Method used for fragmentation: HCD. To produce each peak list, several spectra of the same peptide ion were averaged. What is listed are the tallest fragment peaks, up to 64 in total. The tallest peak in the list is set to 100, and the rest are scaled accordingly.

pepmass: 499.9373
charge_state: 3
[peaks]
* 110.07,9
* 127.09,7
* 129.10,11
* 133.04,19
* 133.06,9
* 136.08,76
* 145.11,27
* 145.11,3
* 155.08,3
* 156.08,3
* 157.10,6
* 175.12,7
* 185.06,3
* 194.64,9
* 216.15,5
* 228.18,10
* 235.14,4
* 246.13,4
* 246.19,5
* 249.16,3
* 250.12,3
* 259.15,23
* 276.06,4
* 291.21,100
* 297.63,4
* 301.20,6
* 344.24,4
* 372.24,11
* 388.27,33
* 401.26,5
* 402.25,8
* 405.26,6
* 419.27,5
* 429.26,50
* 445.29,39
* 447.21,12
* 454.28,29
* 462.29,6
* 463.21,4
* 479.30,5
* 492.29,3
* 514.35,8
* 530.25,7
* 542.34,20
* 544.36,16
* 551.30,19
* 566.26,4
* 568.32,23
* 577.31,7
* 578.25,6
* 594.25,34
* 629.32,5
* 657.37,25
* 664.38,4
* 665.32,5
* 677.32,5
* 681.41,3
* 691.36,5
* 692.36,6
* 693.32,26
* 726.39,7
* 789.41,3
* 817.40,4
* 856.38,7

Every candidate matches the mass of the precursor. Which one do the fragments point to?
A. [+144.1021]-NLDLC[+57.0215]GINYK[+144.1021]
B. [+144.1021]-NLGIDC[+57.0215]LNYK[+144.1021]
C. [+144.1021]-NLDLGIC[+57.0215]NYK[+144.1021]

B fits best. How many b and y ions match? 7 for A, 10 for B and 6 for C.

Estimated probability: 0.99
Annotation:
m/z 291.21: y1
m/z 136.08: immonium Y
m/z 429.26: b3
m/z 454.28: y2
m/z 145.11: intact tag
m/z 657.37: b5
m/z 259.15: b1
m/z 568.32: y3
m/z 542.34: b4
m/z 133.04: immonium C(cam)
m/z 551.30: y3-NH3
m/z 372.24: b2
m/z 514.35: a4
m/z 401.26: a3
m/z 276.06: internal-DC[+57.0215]
m/z 344.24: a2
m/z 664.38: y4-NH3
m/z 817.40: b6
m/z 789.41: a6
m/z 681.41: y4